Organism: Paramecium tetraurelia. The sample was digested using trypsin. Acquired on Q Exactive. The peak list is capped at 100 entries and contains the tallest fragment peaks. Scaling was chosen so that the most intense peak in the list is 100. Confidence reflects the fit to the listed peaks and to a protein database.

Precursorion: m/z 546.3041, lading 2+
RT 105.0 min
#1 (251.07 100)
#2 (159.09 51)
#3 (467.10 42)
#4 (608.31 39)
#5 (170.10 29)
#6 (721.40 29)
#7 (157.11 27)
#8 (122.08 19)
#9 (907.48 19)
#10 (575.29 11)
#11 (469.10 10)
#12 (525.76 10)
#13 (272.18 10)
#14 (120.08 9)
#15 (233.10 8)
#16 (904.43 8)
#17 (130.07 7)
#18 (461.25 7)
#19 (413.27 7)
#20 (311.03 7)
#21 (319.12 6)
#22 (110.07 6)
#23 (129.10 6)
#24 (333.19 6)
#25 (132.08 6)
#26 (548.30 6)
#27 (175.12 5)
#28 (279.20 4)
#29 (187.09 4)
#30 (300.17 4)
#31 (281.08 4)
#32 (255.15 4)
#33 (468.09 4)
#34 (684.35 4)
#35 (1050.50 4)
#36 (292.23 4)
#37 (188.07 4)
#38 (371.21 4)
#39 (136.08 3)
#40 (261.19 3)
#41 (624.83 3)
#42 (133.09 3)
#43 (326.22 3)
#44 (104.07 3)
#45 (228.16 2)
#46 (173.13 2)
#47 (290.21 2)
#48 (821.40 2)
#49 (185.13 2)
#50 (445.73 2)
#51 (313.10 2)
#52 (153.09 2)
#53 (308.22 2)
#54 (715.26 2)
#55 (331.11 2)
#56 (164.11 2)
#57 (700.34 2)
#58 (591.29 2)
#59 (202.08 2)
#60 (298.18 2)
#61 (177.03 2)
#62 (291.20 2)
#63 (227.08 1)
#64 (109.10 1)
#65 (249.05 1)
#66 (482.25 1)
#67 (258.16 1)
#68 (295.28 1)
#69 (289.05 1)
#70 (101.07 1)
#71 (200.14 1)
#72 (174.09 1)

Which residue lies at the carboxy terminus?
R = arginine.

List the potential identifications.
ALWLFQGTR
Assignment confidence: 99%

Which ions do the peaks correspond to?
[(175.12, "y1+"), (333.19, "y3+"), (461.25, "y4+"), (608.31, "y5+"), (721.40, "y6+"), (907.48, "y7+"), (185.13, "b2+"), (371.21, "b3+"), (591.29, "y5-NH3+"), (445.73, "y7-NH3++"), (575.29, "int WLFQ"), (101.07, "imm. Q"), (120.08, "imm. F"), (159.09, "imm. W")]